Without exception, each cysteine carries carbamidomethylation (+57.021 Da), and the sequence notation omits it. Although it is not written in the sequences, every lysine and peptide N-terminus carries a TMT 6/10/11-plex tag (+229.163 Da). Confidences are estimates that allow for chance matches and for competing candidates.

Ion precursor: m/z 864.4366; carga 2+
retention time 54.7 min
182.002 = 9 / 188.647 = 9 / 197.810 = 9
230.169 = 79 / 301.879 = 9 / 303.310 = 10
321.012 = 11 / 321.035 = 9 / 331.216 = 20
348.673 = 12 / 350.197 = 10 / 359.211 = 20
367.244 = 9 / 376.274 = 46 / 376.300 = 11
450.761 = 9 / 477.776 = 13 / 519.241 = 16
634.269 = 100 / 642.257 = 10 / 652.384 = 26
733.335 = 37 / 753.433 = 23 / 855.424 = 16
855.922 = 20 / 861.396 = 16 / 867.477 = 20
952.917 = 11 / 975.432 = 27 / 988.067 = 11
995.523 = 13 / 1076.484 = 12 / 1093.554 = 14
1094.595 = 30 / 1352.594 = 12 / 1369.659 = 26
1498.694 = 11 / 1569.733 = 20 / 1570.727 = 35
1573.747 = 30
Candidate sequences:
1. ECDVQNTFEK 99%
Calculated monoisotopic mass: 1726.8602 Da; Precursor error: -0.9 ppm; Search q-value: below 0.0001; Source protein: 3-ketoacyl-[acyl-carrier-protein] reductase beta subunit (CBR4, A0ABI7WR85); Position in protein: 60-69; Organism: Felis catus; Order not shown by the fragments: F8-E9
Peak identities: {"634.269": "b3", "230.169": "cleaved tag", "376.274": "y1", "733.335": "b4", "1094.595": "y7", "975.432": "b6", "1369.659": "y9", "652.384": "y3", "753.433": "y4", "867.477": "y5", "855.922": "prec-NH3 2+", "331.216": "a1", "359.211": "b1", "855.424": "prec-H2O 2+", "861.396": "b5", "519.241": "b2", "995.523": "y6", "1352.594": "b9", "1076.484": "b7"}

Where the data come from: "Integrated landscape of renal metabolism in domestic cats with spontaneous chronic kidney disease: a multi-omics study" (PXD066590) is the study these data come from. The sample analysed here came from Felis catus. Conditions of this sample: material: kidney cortex. Digestion of the proteins employed trypsin. The peptides were measured on Orbitrap Fusion Lumos.